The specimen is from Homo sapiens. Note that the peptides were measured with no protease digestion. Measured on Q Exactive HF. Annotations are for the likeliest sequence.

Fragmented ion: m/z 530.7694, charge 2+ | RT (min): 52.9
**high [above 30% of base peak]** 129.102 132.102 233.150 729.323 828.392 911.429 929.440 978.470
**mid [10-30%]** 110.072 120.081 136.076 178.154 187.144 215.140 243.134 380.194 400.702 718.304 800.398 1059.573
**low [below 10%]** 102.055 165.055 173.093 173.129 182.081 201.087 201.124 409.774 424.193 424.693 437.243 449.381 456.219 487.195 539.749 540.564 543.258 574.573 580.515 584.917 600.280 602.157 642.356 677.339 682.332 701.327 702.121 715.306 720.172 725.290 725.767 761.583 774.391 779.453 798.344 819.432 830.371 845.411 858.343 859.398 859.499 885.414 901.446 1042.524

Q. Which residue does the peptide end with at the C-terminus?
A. L/I = leucine or isoleucine.

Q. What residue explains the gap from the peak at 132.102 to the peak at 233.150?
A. The match is threonine (T): gap 101.048, residue mass 101.048.

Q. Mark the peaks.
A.
y1 132.102
y2 233.150
b2 243.134
b3 380.194
b4 543.258
b5 600.280
b6 729.323
b7 828.392
b8 929.440
y7-H2O 800.398
y7-H2O^2 400.702
b8-H2O 911.429
b8-H2O^2 456.219
a2 215.140
a6 701.327
a8 901.446
internal VT-CO 173.129
internal VT 201.124
internal EHYG 487.195
imm. E 102.055
imm. H 110.072
imm. Y 136.076

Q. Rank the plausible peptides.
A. IEHYGEVTI [almost certain]

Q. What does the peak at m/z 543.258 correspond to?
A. For m/z 543.258, the assignment is b4: the first 4 residues (IEHY), charge 1+.